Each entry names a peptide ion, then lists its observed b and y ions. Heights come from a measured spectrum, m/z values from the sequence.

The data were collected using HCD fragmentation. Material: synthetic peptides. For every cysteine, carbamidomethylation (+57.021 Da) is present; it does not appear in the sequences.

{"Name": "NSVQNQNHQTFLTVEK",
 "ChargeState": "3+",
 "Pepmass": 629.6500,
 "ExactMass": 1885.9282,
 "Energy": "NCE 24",
 "x": [147.11, 202.08, 276.16, 301.15, 375.22, 429.21, 476.27, 551.80, 589.36, 608.82, 672.85, 729.87, 736.42, 793.90, 837.47, 843.43, 886.95, 965.53],
 "intensity": [2, 27, 3, 19, 2, 2, 3, 3, 3, 9, 6, 51, 4, 100, 5, 90, 17, 3],
 "label": ["y1", "b2", "y2", "b3", "y3", "b4", "y4", "y9++", "y5", "y10++", "y11++", "y12++", "y6", "y13++", "y7", "y14++", "y15++", "y8"]}

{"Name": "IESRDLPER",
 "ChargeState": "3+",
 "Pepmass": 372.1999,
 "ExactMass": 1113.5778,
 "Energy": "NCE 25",
 "x": [175.12, 201.11, 243.13, 301.15, 401.21, 436.73, 501.25, 514.30, 601.29, 629.33],
 "intensity": [6, 2, 3, 1, 9, 47, 100, 4, 4, 1],
 "label": ["y1", "y3++", "b2", "b5++", "y3", "y7++", "y8++", "y4", "b5", "y5"]}

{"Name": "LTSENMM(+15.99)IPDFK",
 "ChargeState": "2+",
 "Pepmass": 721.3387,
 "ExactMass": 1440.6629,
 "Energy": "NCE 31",
 "x": [147.11, 215.14, 294.18, 409.21, 431.21, 506.26, 619.34, 676.30, 766.38, 823.33, 897.42, 1011.46, 1140.51, 1227.54, 1328.59],
 "intensity": [7, 17, 38, 6, 1, 100, 15, 2, 15, 3, 12, 14, 6, 17, 3],
 "label": ["y1", "b2", "y2", "y3", "b4", "y4", "y5", "b6", "y6", "b7", "y7", "y8", "y9", "y10", "y11"]}

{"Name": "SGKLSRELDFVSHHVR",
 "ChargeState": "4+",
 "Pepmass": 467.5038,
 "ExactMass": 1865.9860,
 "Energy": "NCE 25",
 "x": [206.13, 411.25, 441.24, 493.77, 494.59, 532.29],
 "intensity": [25, 50, 25, 25, 25, 100],
 "label": ["y3++", "y3", "y7++", "b9++", "y12+++", "y13+++"]}

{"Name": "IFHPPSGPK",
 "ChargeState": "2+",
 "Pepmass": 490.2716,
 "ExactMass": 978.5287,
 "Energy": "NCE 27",
 "x": [147.11, 261.16, 291.67, 360.20, 388.22, 398.22, 433.73, 485.27, 582.32, 719.38, 736.38, 866.45],
 "intensity": [6, 5, 4, 85, 1, 42, 19, 4, 100, 21, 2, 1],
 "label": ["y1", "b2", "y6++", "y7++", "y4", "b3", "y8++", "y5", "y6", "y7", "b7", "y8"]}

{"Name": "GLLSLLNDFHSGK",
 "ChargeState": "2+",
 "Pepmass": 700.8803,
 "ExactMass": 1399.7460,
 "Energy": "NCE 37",
 "x": [147.11, 171.11, 204.13, 284.20, 291.17, 371.23, 402.69, 428.23, 459.23, 484.31, 515.77, 559.29, 575.29, 597.40, 615.83, 690.32, 804.36, 917.45, 1030.53, 1117.56, 1230.65],
 "intensity": [10, 90, 16, 44, 66, 32, 2, 96, 10, 7, 6, 5, 66, 2, 3, 36, 90, 100, 38, 72, 14],
 "label": ["y1", "b2", "y2", "b3", "y3", "b4", "y7++", "y4", "y8++", "b5", "y9++", "y10++", "y5", "b6", "y11++", "y6", "y7", "y8", "y9", "y10", "y11"]}

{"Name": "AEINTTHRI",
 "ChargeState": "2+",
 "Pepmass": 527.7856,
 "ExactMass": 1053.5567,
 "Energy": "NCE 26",
 "x": [201.09, 288.20, 314.17, 371.20, 425.26, 427.75, 462.24, 492.27, 526.31, 529.26, 627.36, 741.40, 767.37, 854.48],
 "intensity": [59, 15, 13, 24, 18, 100, 25, 17, 32, 5, 36, 86, 5, 46],
 "label": ["b2", "y2", "b3", "y6++", "y3", "y7++", "b8++", "y8++", "y4", "b5", "y5", "y6", "b7", "y7"]}

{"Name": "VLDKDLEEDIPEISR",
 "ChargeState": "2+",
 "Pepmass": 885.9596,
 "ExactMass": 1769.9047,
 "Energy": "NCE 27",
 "x": [175.12, 213.16, 262.15, 328.19, 375.24, 456.28, 504.28, 571.31, 601.33, 684.39, 714.41, 722.37, 779.88, 813.44, 829.44, 836.43, 942.48, 958.48, 1057.50, 1087.53, 1170.59, 1200.61, 1315.64, 1396.68, 1443.73, 1509.77, 1558.76],
 "intensity": [8, 10, 13, 10, 10, 8, 5, 33, 100, 23, 54, 41, 62, 18, 26, 23, 10, 41, 23, 51, 33, 41, 62, 5, 5, 5, 13],
 "label": ["y1", "b2", "y2", "b3", "y3", "b4", "y4", "b5", "y5", "b6", "y6", "y12++", "y13++", "b7", "y7", "y14++", "b8", "y8", "b9", "y9", "b10", "y10", "y11", "b12", "y12", "b13", "y13"]}